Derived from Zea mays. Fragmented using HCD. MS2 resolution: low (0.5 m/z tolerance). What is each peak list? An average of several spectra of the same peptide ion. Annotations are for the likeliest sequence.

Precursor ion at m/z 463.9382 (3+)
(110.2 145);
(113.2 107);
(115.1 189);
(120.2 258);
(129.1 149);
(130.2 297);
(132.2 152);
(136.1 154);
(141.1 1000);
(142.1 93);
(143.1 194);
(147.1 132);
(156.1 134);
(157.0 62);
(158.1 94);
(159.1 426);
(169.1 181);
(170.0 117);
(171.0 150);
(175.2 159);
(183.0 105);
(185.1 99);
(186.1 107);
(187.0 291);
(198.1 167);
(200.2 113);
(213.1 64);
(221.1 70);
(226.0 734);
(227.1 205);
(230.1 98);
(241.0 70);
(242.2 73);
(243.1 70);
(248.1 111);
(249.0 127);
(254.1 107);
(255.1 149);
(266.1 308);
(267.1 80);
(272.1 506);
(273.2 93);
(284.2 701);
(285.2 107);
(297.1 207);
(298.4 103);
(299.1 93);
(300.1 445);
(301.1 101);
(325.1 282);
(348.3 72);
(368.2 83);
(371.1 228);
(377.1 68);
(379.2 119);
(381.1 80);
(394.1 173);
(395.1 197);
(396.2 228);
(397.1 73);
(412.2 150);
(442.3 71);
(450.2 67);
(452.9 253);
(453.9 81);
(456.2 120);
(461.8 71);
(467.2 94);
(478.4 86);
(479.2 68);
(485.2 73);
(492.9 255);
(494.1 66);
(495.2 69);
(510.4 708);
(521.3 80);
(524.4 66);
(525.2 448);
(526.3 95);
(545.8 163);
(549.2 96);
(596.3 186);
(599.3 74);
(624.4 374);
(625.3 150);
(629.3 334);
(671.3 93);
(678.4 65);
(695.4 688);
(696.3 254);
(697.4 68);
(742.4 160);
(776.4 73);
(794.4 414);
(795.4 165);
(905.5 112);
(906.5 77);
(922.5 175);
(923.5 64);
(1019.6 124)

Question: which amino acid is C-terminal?
Lysine, i.e. K.

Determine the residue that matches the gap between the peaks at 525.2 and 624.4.
The step is 99.2; valine (V) has residue mass 99.1 and matches it.

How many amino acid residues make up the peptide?
12 amino acid residues.

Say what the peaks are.
y9(2+) (510.4), y2 (284.2), y6 or b6 (695.4), a2 (272.1), y4 (525.2), b2 (300.1), W immonium (159.1), y7 (794.4), y5 (624.4), y2-H2O (266.1), b3 (371.1), y3-NH3 (395.1), b5 (596.3), y8 (922.5), y7 iso1 (795.4), y10(2+) (545.8), y3 (412.2), y5 iso1 (625.3), y1-H2O (129.1), y1 (147.1), y9 (1019.6), y4 iso1 (526.3), y8(2+) (461.8), b4-H2O (450.2), y8 iso1 (923.5)

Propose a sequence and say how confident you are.
LWAPQVAVLQHK
Confidence in the match: 99%

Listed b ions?
b2, b3 and b5.

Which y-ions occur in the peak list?
y1, y2, y3, y4, y5, y7, y8, y9 and y10.

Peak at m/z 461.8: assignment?
m/z 461.8, ion y8(2+), the last 8 residues (QVAVLQHK), charge 2+.